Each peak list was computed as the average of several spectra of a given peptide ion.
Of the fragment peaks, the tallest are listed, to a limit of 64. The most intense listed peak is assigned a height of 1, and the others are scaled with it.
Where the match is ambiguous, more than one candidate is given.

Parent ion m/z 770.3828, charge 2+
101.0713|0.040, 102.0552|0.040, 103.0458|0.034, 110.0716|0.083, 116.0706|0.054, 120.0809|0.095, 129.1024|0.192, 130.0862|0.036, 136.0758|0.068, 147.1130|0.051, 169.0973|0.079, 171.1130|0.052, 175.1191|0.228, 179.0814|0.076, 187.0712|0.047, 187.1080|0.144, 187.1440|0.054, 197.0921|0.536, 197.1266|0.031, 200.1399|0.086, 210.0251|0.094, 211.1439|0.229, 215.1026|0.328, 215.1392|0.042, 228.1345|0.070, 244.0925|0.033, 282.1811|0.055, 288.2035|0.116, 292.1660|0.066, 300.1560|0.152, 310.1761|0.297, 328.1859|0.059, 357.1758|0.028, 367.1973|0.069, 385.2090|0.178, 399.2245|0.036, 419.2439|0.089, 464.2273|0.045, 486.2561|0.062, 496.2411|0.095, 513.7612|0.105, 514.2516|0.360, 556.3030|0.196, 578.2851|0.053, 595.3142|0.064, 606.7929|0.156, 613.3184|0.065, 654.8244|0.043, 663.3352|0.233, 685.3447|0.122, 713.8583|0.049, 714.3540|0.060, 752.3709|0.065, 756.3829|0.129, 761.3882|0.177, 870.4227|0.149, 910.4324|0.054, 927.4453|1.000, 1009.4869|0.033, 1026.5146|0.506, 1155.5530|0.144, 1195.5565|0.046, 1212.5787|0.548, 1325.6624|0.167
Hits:
1) AT(ac)LGEVGNAEHMLR (0.99)
Formula: C64H106N20O22S | Theoretical neutral mass: 1538.7511 Da | Explained intensity: 78% | Protein: Large ribosomal subunit protein uL2 (rplB, P60422) | Order not shown by the fragments: A1-T2
Peak labels: y1 175.12, y2 288.20, y3 419.24, y4 556.30, y5 685.34, y6 756.38, y7 870.42, y8 927.45, y8^2 464.23, y9 1026.51, y9^2 513.76, y10 1155.55, y10^2 578.29, y11 1212.58, y11^2 606.79, y12 1325.66, y12^2 663.34, b2 215.10, b3 328.19, b4 385.21, b5 514.25, b6 613.32, y9-NH3 1009.49, y11-NH3 1195.56, y12-NH3^2 654.82, b2-H2O 197.09, b3-H2O 310.18, b4-H2O 367.20, b5-H2O 496.24, b6-H2O 595.31, a2 187.11, a5 486.26, internal LG 171.11, internal GE 187.07, internal LGE 300.16, internal LGEV 399.22, immonium E 102.06, immonium H 110.07

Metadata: Sample: Escherichia coli. MS/MS fragmentation: HCD.